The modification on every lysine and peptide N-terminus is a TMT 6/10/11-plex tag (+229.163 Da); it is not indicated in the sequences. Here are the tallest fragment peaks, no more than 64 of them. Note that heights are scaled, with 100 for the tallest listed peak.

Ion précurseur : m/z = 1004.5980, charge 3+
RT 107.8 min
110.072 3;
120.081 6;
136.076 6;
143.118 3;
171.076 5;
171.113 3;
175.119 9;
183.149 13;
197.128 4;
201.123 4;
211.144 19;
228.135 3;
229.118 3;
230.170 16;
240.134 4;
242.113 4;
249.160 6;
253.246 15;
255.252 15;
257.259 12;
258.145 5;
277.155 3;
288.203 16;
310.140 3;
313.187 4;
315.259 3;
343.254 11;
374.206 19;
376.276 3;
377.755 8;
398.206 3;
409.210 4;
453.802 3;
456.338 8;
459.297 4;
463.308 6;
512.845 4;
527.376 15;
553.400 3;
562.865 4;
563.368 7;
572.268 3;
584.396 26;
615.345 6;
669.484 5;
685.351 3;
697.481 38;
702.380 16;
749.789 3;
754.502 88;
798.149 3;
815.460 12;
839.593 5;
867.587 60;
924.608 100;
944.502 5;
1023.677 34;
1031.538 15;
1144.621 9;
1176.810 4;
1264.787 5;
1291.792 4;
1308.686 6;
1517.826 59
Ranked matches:
* LLAGIGIGVTSAIVPLYISEISPTEIR (0.99)
Modified residues: only the fixed ones
Monoisotopic mass: 3010.7521 Da
Backbone bonds with an ion: 18 of 26
Species: Pisum sativum
Measured neutral mass: 3010.772 Da
Order not shown by the fragments: T10-V14, P15-Y17, P23-E25
Identified fragments: {"b8": 924.608, "b6": 754.502, "b7": 867.587, "y13": 1517.826, "b5": 697.481, "b9": 1023.677, "b4": 584.396, "int PL": 211.144, "int PLY": 374.206, "cleaved tag": 230.170, "y6": 702.380, "y2": 288.203, "y9": 1031.538, "b3": 527.376, "int PL-CO": 183.149, "y7": 815.460, "b1": 343.254, "y1": 175.119, "y10": 1144.621, "b2": 456.338, "y5": 615.345, "Imm-Y": 136.076, "int LY-CO": 249.160, "b12-H2O": 1264.787, "y8": 944.502, "a5": 669.484, "a7": 839.593, "int GVT": 258.145, "int VP": 197.128, "int VT": 201.123, "int GVT-H2O": 240.134, "a1": 315.259, "int GIG": 228.135, "int GI": 171.113, "y6-NH3": 685.351, "int LY": 277.155, "int GI-CO": 143.118}

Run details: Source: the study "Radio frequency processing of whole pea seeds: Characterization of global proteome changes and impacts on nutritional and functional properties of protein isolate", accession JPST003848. The sample was prepared from Lathyrus oleraceus subsp. oleraceus. Conditions of this sample: material: seed protein isolate. The digest was prepared with trypsin. Instrument: Q Exactive.